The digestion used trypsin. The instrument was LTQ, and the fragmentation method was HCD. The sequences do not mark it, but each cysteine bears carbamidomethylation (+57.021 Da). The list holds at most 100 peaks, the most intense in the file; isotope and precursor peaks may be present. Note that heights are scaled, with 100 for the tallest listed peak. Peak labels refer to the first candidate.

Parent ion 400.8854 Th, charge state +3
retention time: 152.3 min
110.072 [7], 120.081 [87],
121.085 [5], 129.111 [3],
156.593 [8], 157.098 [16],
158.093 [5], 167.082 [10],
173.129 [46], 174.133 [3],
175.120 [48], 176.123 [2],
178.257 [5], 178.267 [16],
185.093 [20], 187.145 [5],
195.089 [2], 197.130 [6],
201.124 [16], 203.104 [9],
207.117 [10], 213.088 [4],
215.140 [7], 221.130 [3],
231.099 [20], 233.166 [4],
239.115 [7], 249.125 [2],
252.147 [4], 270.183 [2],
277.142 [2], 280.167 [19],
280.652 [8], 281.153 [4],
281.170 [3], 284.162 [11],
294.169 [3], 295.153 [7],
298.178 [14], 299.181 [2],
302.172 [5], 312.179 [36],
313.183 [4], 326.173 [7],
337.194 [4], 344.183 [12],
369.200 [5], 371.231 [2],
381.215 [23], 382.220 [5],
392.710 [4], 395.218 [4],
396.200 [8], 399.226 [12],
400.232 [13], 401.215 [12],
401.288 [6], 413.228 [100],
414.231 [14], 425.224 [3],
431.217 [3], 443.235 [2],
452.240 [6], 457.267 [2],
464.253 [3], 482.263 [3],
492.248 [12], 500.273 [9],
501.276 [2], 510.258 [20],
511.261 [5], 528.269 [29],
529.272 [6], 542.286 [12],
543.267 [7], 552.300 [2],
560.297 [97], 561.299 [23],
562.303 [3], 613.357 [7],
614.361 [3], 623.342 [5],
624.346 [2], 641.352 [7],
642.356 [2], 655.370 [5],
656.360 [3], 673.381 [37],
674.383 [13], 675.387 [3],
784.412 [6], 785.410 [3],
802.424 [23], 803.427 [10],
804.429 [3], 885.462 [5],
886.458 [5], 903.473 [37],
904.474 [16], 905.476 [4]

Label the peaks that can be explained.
{"175.120": "y1", "312.179": "y2", "156.593": "y2++", "413.228": "y3", "207.117": "y3++", "560.297": "y4", "280.652": "y4++", "673.381": "y5", "337.194": "y5++", "802.424": "y6", "903.473": "y7", "452.240": "y7++", "552.300": "y9++", "185.093": "b2", "298.178": "b3", "399.226": "b4", "528.269": "b5", "641.352": "b6", "158.093": "y1-NH3", "294.169": "y2-H2O", "295.153": "y2-NH3", "395.218": "y3-H2O", "396.200": "y3-NH3", "542.286": "y4-H2O", "543.267": "y4-NH3", "655.370": "y5-H2O", "656.360": "y5-NH3", "784.412": "y6-H2O", "392.710": "y6-H2O++", "885.462": "y7-H2O", "443.235": "y7-H2O++", "500.273": "y8-NH3++", "167.082": "b2-H2O", "280.167": "b3-H2O", "381.215": "b4-H2O", "510.258": "b5-H2O", "623.342": "b6-H2O", "157.098": "a2", "270.183": "a3", "371.231": "a4", "613.357": "a6", "173.129": "internal SL-CO", "187.145": "internal LT-CO", "197.130": "internal LT-H2O", "201.124": "internal SL", "203.104": "internal TE-CO", "213.088": "internal TE-H2O", "215.140": "internal LT", "221.130": "internal FT-CO", "231.099": "internal TE", "239.115": "internal TH", "249.125": "internal FT", "284.162": "internal SLT-H2O", "302.172": "internal SLT", "326.173": "internal LTE-H2O", "344.183": "internal LTE", "431.217": "internal SLTE", "457.267": "internal LTEL", "110.072": "imm(H)", "120.081": "imm(F)", "121.085": "imm(F) M+1", "174.133": "internal SL-CO M+1", "176.123": "y1 M+1", "281.153": "y4++ M+1", "281.170": "b3-H2O M+1", "299.181": "b3 M+1", "313.183": "y2 M+1", "382.220": "b4-H2O M+1", "414.231": "y3 M+1", "511.261": "b5-H2O M+1", "529.272": "b5 M+1", "561.299": "y4 M+1", "562.303": "y4 M+2", "614.361": "a6 M+1", "624.346": "b6-H2O M+1", "642.356": "b6 M+1", "674.383": "y5 M+1", "675.387": "y5 M+2", "785.410": "y6-H2O M+1", "803.427": "y6 M+1", "804.429": "y6 M+2", "886.458": "y7-H2O M+1", "904.474": "y7 M+1", "905.476": "y7 M+2"}

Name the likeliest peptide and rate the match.
PSLTELFTHR
Conf.: firm, 99%

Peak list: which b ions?
b2, b3, b4, b5 and b6.

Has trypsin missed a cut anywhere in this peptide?
Zero.